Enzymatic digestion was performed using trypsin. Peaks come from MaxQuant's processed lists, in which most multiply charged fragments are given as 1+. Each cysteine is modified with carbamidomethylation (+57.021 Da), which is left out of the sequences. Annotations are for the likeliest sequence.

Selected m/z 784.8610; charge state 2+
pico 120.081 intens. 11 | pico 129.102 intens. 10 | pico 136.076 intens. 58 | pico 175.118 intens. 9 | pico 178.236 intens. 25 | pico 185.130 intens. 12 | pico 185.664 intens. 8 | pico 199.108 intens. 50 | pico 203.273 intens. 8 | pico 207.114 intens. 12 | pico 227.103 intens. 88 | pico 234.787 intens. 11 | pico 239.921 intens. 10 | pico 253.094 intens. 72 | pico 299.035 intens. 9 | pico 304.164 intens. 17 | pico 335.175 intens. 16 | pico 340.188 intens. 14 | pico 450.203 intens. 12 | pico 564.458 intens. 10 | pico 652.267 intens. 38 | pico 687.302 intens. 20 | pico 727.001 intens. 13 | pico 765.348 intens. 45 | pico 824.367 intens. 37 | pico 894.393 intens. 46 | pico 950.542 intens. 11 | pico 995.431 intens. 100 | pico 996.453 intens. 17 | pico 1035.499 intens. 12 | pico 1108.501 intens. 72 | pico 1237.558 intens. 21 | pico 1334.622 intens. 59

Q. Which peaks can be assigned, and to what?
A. 995.431 y9, 227.103 internal PE, 1108.501 y10, 1334.622 y12, 136.076 immonium Y, 199.108 internal PE-CO, 894.393 y8, 765.348 y7, 652.267 y6, 1237.558 y11, 304.164 a3, 335.175 y3, 340.188 internal PEL, 450.203 y4, 207.114 a2, 129.102 y1-H2O

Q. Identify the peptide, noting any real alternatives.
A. YAPELTELSDDGMK, probability 0.99